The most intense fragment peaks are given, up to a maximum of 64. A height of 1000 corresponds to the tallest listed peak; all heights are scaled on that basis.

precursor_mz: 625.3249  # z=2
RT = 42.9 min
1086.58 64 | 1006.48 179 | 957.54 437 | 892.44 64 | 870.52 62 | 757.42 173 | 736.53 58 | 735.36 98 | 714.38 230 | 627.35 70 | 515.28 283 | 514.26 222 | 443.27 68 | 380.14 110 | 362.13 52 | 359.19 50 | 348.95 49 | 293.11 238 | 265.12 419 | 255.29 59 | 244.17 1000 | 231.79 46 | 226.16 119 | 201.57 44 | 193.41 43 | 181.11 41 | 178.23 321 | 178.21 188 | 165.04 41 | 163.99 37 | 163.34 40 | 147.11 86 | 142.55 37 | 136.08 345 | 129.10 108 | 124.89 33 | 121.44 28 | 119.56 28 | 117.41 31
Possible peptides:
1. YESLK(gg)GVDPK (99%)
Formula: C55H88N14O19; Calculated mass: 1248.6350 Da; Precursor mass error: +0.2 ppm; Bond coverage: 8 of 9; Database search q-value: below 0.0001; Organism: Homo sapiens; Measured neutral mass: 1248.635 Da; Residues the ladder does not order: G6-V7
Peak labels: y1-H2O = 129.10, Imm-Y = 136.08, y1 = 147.11, y2-H2O = 226.16, y2 = 244.17, a2 = 265.12, b2 = 293.11, y3 = 359.19, b3-H2O = 362.13, b3 = 380.14, internal-K(gg)GVD = 514.26, y5 = 515.28, b5 = 735.36, y6 = 757.42, y8 = 957.54, b8 = 1006.48, y9 = 1086.58

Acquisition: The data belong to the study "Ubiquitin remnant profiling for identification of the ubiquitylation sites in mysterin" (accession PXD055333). Source species: Homo sapiens. Protein digestion was performed with trypsin. Recorded with HCD fragmentation (instrument: Orbitrap Fusion Lumos).